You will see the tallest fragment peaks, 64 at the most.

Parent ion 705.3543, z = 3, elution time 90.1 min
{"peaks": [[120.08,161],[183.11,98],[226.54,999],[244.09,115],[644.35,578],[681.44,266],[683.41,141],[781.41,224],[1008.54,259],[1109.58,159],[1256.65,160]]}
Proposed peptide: INEDMAALFTNLHPFQPR [0.90]
Calculated mass: 2113.0415 Da
Error: -0.2 ppm
Backbone bonds with an ion: 5 of 17
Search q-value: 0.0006
Measured neutral mass: 2113.041 Da
Residues the ladder does not order: I1-L8, N11-L12, P14-R18
Peak labels:
y5: 644.35
y6: 781.41
y8: 1008.54
y9: 1109.58
y10: 1256.65
internal NE: 244.09
Imm-F: 120.08

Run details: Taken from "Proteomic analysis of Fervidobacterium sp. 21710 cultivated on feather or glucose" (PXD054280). Conditions of this sample: organism: Fervidobacterium sp; strain: DSM 21710; genome: CP126500. The digesting enzyme was trypsin. Recorded on Orbitrap Exploris 480.